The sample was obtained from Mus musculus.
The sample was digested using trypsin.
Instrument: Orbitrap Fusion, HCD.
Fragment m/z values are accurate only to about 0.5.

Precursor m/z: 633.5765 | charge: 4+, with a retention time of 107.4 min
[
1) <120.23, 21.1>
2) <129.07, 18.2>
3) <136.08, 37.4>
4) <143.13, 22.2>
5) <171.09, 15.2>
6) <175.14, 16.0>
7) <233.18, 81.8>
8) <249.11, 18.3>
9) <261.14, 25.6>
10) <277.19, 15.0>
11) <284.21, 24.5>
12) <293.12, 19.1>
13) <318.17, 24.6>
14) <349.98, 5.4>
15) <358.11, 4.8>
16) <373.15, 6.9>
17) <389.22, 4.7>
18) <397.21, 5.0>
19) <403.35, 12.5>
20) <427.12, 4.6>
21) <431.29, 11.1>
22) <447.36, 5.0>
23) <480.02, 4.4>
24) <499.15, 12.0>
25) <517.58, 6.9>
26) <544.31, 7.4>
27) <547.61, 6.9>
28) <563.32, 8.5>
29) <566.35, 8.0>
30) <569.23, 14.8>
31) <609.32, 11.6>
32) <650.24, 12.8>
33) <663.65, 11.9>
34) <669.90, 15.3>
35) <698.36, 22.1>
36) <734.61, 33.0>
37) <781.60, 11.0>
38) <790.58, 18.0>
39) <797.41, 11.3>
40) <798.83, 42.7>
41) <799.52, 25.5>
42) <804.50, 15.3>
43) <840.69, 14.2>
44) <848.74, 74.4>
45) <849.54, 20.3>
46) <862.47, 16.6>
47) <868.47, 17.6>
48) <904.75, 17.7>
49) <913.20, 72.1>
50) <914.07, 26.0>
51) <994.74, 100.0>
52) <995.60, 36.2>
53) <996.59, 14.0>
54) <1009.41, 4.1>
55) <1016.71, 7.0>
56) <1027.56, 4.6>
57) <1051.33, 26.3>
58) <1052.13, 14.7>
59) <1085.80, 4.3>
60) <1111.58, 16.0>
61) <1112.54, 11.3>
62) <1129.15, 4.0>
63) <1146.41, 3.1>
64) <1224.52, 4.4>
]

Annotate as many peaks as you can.
994.74 y(16)(2+), 233.18 a(2), 848.74 y(14)(2+), 913.20 y(15)(2+), 798.83 y(13)(2+), 136.08 immonium Y, 734.61 y(12)(2+), 1051.33 y(17)(2+), 261.14 b(2), 318.17 b(3), 698.36 y(5), 120.23 immonium F, 868.47 y(7), 1111.58 y(9), 175.14 y(1), 669.90 y(11)(2+), 569.23 y(4), 663.65 y(16)(3+), 609.32 y(15)(3+), 1112.54 y(9)+i, 797.41 y(6), 431.29 b(4), 566.35 y(14)(3+), 544.31 b(5), 349.98 y(5)(2+), 1224.52 y(10)

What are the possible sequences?
FLGLLYEVEENIDKAVECYKR
P(correct): 0.99

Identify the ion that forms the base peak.
m/z 994.74 is assigned as y(16)(2+), that is, the last 16 residues (YEVEENIDKAVECYKR), charge 2+.